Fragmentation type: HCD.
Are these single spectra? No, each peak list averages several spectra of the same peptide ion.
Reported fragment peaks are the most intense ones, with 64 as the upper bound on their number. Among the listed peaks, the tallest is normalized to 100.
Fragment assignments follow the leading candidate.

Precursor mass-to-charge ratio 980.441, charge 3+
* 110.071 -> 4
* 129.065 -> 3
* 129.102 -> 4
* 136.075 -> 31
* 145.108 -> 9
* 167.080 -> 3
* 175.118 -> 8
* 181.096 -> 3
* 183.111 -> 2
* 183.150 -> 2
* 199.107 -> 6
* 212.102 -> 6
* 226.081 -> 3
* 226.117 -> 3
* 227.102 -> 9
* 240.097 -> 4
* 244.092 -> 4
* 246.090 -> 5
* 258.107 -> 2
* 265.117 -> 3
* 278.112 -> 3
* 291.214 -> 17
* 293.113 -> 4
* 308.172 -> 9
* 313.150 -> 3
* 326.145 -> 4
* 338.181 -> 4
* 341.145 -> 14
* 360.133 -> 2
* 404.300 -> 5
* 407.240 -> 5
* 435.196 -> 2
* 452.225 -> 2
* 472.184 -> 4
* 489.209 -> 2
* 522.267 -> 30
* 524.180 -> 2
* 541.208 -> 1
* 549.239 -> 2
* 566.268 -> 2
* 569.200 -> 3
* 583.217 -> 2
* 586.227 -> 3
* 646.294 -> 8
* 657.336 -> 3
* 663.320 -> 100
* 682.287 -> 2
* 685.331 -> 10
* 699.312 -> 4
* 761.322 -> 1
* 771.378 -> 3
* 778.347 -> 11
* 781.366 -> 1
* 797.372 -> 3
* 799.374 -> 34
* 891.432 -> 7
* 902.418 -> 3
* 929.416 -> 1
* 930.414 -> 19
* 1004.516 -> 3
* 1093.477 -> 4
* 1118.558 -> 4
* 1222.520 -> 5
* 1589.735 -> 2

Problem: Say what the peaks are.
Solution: y1 +R (175.118); y2 +Y (338.181); y3 +N (452.225); y4 +N (566.268); y5 +P (663.320); y6 +D (778.347); y7 +I (891.432); y8 +L (1004.516); y9 +N (1118.558); y13 (1589.735); b1 +(itraq4)-Y (308.172); b2 +V (407.240); b3 +D (522.267); b4 +Y (685.331); b5 +N (799.374); b6 +M (930.414); b7 +Y (1093.477); b8 +E (1222.520); y3-NH3 (435.196); y4-NH3 (549.239); y5-NH3 (646.294); y6-NH3 (761.322); b5-H2O (781.366); a4 (657.336); a5 (771.378); a6 (902.418); internal PE-CO (199.107); internal PN (212.102); internal EN-H2O (226.081); internal QP (226.117); internal PE (227.102); internal EQ-H2O (240.097); internal EN (244.092); internal NM (246.090); internal EQ (258.107); internal YE-CO (265.117); internal YN (278.112); internal YE (293.113); internal PNN (326.145); internal PEN (341.145); internal NMN (360.133); internal PENM (472.184); internal PNNY (489.209); internal DYNM (524.180); internal PENMN (586.227); internal PENMNL (699.312); imm Y (136.075); tag ion (145.108)

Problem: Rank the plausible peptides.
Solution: (itraq4)-YVDYNMYEQPENMNLIDPNNYR
Posterior probability: 99%

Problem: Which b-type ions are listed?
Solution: b1, b2, b3, b4, b5, b6, b7 and b8.

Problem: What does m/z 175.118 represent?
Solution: m/z: 175.118 | Ion: y1 | Description: the last residue (R), charge 1+

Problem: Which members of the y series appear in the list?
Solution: y1, y2, y3, y4, y5, y6, y7, y8, y9 and y13.